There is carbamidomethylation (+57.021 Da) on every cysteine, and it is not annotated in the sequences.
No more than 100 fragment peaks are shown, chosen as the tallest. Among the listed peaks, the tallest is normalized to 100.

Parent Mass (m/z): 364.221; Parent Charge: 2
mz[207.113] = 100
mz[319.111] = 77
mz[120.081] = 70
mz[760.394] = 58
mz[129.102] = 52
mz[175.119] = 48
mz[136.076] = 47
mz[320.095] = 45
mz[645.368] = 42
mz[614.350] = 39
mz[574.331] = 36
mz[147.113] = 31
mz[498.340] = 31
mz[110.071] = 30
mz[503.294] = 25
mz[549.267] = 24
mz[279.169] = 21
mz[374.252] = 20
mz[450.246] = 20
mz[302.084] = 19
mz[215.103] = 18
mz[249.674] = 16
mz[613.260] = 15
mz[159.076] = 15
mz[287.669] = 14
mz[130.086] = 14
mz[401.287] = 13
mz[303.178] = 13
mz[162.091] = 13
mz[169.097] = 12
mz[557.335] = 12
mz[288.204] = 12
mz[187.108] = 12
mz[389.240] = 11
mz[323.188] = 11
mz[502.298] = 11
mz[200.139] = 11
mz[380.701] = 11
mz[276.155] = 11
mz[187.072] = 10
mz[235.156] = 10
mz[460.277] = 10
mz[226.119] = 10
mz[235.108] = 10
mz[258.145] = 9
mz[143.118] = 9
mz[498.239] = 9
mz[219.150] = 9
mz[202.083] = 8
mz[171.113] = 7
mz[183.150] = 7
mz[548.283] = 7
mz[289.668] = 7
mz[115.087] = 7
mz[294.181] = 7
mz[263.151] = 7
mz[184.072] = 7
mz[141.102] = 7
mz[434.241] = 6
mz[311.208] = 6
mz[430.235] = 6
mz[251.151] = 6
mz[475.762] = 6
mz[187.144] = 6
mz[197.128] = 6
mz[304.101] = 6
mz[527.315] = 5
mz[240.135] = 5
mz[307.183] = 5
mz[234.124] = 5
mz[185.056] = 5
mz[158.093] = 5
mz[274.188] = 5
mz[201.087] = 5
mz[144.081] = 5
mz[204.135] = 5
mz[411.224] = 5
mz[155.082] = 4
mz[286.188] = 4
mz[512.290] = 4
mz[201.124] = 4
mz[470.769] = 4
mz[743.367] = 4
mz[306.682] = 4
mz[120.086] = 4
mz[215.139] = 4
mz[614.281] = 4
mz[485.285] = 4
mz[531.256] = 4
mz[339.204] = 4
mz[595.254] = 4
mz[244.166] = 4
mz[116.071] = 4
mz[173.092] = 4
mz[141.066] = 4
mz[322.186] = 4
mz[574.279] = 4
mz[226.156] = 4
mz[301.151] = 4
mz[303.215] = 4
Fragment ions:
  147.11 y1 +K
  276.16 y2 +E
  389.24 y3 +I
  460.28 y4 +A
  557.34 y5 +P
  279.17 y5 2+
  614.35 y6 +G
  171.11 b2 +IG
  339.20 b4 +PA
  129.10 y1-H2O
  130.09 y1-NH3
  258.15 y2-H2O
  143.12 a2
  311.21 a4
Matches:
* IGPAIEK	75%
* LGPAIEK	15%
These differ only by I and L, which have the same mass.
Measured neutral mass: 726.427 Da
Another precursor seems to contribute: SFVDAAEAKR, charge 3, m/z 365.19; its peaks: y1 175.12, b2 235.11, y2 303.22, y3 374.25, y4 503.29, y5 574.33, y6 645.37, y7 760.39

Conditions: Enzyme used for proteolysis: trypsin. The instrument in this experiment was Orbitrap Exploris 480; ions were fragmented by HCD.